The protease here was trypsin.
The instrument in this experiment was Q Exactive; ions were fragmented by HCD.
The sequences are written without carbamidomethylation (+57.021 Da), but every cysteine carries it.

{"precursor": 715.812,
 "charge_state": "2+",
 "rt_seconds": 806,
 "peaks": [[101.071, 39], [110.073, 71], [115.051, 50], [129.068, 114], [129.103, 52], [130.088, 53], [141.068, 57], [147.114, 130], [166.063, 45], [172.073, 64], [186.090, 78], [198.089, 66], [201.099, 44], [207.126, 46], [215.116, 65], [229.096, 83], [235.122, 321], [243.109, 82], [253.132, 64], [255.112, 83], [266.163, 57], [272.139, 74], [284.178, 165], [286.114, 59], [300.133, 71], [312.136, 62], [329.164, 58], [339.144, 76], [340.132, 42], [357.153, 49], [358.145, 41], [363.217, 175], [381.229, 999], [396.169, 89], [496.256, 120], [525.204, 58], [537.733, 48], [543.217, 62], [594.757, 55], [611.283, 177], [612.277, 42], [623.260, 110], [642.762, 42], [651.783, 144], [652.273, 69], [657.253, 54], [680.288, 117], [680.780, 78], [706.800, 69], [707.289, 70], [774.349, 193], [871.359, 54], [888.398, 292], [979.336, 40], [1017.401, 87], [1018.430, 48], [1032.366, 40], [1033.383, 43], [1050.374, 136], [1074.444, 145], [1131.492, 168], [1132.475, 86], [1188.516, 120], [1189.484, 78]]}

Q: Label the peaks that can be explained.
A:
y1	147.114
y2	284.178
y3	381.229
y4	496.256
y5	611.283
y6	774.349
y7	888.398
y9	1074.444
y9 2+	537.733
y10	1131.492
y11	1188.516
y11 2+	594.757
y12 2+	623.260
y13 2+	651.783
y14 2+	680.288
b2	129.068
b3	186.090
b4	243.109
b5	300.133
b6	357.153
b8	543.217
b9	657.253
b12	1050.374
y1-H2O	129.103
y1-NH3	130.088
y2-H2O	266.163
y3-H2O	363.217
y7-NH3	871.359
y13-H2O 2+	642.762
b6-H2O	339.144
b7-H2O	396.169
b8-H2O	525.204
b12-H2O	1032.366
a2	101.071
a4	215.116
a5	272.139
prec-H2O 2+	706.800
prec-NH3 2+	707.289
internal GG	115.051
internal GGG	172.073
internal PH-CO	207.126
internal GGGG	229.096
internal PH	235.122
imm. H	110.073

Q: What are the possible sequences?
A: AGGGGGGENYDDPHK (0.99)

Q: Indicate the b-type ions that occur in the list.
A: b2, b3, b4, b5, b6, b8, b9 and b12.

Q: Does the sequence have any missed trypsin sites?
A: None present.

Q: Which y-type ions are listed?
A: y1, y2, y3, y4, y5, y6, y7, y9, y10, y11, y12, y13 and y14.